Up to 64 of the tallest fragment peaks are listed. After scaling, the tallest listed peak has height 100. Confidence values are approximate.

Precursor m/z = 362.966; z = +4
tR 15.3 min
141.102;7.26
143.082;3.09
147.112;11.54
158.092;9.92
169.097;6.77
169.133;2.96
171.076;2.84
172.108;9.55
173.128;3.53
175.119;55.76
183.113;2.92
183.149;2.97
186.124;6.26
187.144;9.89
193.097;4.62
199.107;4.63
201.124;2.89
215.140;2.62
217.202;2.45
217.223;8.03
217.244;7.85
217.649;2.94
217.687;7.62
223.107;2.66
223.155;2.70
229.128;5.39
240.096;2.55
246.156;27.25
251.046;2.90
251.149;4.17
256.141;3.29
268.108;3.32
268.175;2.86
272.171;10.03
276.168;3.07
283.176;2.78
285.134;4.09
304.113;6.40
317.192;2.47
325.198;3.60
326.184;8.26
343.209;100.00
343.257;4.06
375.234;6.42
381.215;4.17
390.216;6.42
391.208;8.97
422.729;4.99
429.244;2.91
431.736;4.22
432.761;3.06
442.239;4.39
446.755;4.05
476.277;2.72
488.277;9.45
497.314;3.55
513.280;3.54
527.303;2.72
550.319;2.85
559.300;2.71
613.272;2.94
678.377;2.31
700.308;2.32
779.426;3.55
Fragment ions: 175.12 y1; 246.16 y2; 343.21 y3; 172.11 y3 2+; 550.32 b4; 678.38 b5; 779.43 b6; 390.22 b6 2+; 446.76 b7 2+; 158.09 y1-NH3; 229.13 y2-NH3; 325.20 y3-H2O; 326.18 y3-NH3; 268.18 b2-NH3; 381.22 b6-H2O 2+; 488.28 b8-H2O 2+; 141.10 int(PA-CO); 169.10 int(PA); 187.14 int(TI-CO); 215.14 int(TI)
Proposed peptide: KRHQQTITIPAR
How sure: confident, 99%
Alternative assignments: n/a
Mods: none | Calculated monoisotopic mass: 1447.8372 Da | Bonds covered: 7 of 11 | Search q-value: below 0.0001 | Species: Bos taurus | Neutral mass: 1447.835 Da

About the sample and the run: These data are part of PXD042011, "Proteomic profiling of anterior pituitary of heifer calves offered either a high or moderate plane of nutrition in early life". Organism: Bos taurus. The sample: material: anterior pituitary; time: 21 weeks of age. The peptides come from proteins digested with trypsin. Acquisition: HCD on Q Exactive HF.